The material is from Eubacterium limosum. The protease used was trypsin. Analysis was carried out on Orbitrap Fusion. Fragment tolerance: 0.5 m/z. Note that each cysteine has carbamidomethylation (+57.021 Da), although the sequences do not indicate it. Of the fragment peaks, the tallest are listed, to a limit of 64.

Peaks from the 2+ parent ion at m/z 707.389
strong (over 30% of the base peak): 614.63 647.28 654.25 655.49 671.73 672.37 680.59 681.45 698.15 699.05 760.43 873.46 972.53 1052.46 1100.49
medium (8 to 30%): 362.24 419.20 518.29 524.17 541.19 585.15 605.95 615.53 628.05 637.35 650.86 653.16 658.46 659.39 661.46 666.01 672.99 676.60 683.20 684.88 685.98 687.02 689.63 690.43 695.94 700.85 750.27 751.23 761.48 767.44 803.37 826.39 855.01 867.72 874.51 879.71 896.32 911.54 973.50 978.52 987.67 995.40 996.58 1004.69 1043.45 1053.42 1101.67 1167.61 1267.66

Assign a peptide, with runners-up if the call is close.
  NAQGAVLIEVGNTK - firm

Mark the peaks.
y3 (362.24), y4 (419.20), y5 (518.29), y6 (647.28), y7 (760.43), y8 (873.46), y9 (972.53), y10 (1043.45), y11 (1100.49), y12(2+) (614.63), b6 (541.19), b7 (654.25), b8 (767.44), b9 (896.32), b10 (995.40), b11 (1052.46), b13 (1267.66), b6-NH3 (524.17), b7-NH3 (637.35), b8-NH3 (750.27), b10-NH3 (978.52), precursor-H2O(2+) (698.15), y7 iso1 (761.48), y8 iso1 (874.51), y9 iso1 (973.50), b10 iso1 (996.58), b11 iso1 (1053.42), y11 iso1 (1101.67)

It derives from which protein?
Ribonuclease PH (rph, A0ABT5UP57), residues 24 to 37.

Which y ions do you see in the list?
y3, y4, y5, y6, y7, y8, y9, y10, y11 and y12.

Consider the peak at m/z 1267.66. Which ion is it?
The m/z 1267.66 peak is b13, meaning the first 13 residues (NAQGAVLIEVGNT), charge 1+.